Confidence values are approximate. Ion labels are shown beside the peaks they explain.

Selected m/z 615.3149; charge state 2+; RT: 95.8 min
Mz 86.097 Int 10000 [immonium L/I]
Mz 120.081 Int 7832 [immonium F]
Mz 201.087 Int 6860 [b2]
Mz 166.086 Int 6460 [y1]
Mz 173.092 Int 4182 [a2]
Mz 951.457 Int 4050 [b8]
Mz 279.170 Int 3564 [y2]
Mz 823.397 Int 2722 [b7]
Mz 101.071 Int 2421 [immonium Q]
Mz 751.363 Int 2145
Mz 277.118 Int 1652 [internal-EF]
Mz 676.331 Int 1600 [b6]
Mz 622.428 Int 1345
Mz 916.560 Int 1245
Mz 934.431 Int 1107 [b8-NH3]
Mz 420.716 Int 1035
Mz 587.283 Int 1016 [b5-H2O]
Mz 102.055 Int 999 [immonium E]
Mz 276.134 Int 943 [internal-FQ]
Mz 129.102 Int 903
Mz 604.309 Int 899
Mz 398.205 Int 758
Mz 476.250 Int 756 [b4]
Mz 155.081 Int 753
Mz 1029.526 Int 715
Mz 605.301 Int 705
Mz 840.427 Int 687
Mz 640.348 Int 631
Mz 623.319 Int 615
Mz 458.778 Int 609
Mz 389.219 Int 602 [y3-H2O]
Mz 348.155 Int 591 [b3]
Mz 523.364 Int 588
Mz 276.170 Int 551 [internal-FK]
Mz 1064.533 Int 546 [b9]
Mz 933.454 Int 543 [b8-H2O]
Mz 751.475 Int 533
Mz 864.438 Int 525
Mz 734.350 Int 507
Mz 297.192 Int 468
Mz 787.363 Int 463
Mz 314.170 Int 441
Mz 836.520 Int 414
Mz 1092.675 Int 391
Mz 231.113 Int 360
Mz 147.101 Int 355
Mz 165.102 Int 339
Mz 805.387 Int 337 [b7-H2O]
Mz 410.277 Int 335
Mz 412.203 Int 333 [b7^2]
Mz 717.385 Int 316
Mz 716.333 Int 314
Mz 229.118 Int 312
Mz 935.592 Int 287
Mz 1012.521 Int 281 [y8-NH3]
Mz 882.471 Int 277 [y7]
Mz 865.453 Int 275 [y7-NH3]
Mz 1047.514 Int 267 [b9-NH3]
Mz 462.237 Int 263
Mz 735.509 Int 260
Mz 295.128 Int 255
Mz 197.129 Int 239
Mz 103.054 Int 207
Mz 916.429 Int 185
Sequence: AEFKEAFQLF (near certain)
Modified residues: none
Chemical formula: C60H84N12O16
Calculated monoisotopic mass: 1228.6128 Da
Mass error: +2.0 ppm
Intensity explained: 74%
Bond coverage: 7 of 9
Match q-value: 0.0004
Protein's organism: Homo sapiens
Precursor neutral mass: 1228.615 Da

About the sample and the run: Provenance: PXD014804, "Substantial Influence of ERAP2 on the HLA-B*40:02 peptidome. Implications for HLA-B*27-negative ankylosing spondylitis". Taxon: Homo sapiens. Sample details: strain: HMy2.C1R transfected with HLA-B*40:02; material: B lymphoblastoid cells; extract: HLA class I-bound peptides (W6/32 immunoaffinity, acid elution). The peptides were measured without protease digestion. MS/MS on Q Exactive, fragmentation by HCD.